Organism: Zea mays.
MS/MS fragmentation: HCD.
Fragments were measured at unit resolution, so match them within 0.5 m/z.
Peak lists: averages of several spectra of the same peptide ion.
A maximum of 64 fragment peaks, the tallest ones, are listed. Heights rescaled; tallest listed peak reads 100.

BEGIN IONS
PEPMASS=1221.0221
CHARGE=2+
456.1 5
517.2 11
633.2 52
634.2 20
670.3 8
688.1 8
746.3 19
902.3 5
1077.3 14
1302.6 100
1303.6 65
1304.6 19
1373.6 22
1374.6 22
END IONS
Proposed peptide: SSLNDSTN(+0.98)TM(+15.99)APQDDTLGEGQSR
Reliability: 30%
Lower-ranked matches: SSLNDSTNTM(+15.99)APQ(+0.98)DDTLGEGQSR - 30%; SSLN(+0.98)DSTNTM(+15.99)APQDDTLGEGQSR - 20%; SSLNDSTNTM(+15.99)APQDDTLGEGQ(+0.98)SR - 5%
Positional isomers that this scan does not fully resolve.
Annotated peaks under the best match:
ion	m/z
y(12)	1302.6
y(12) M+1	1303.6
y(6)	633.2
y(13)	1373.6
y(13) M+1	1374.6
y(6) M+1	634.2
y(7)	746.3
y(10)	1077.3
b(5)	517.2
b(7)-17	688.1